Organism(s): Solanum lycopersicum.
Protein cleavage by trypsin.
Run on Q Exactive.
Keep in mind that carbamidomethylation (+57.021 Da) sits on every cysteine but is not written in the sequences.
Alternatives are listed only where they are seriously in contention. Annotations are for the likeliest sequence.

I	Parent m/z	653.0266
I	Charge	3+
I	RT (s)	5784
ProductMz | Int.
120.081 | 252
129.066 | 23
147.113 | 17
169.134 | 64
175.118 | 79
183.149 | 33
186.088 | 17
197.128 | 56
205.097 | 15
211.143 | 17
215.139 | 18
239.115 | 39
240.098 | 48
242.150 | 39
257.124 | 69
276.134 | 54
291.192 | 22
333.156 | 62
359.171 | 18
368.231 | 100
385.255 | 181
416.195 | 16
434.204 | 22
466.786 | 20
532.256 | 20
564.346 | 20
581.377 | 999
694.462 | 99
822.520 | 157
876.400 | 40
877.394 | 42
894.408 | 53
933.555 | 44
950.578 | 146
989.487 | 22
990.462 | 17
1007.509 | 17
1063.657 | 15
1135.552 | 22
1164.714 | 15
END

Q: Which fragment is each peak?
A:
- y1, 175.118
- y3, 385.255
- y5, 581.377
- y5++, 291.192
- y6, 694.462
- y7, 822.520
- y8, 950.578
- y9, 1063.657
- y10, 1164.714
- b2, 129.066
- b3, 276.134
- b4, 333.156
- b6, 532.256
- b9, 894.408
- b11, 1135.552
- y3-NH3, 368.231
- y5-NH3, 564.346
- y8-NH3, 933.555
- b9-H2O, 876.400
- b10-H2O, 989.487
- b10-NH3, 990.462
- int PV-CO, 169.134
- int LP-CO, 183.149
- int GQ, 186.088
- int PV, 197.128
- int FG, 205.097
- int LP, 211.143
- int TL, 215.139
- int LQ, 242.150
- int QQ, 257.124
- int AFNT, 434.204
- imm(F), 120.081

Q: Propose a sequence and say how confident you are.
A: GAFGQAFNTLQQLPVPIR, near certain

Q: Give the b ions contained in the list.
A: b2, b3, b4, b6, b9 and b11.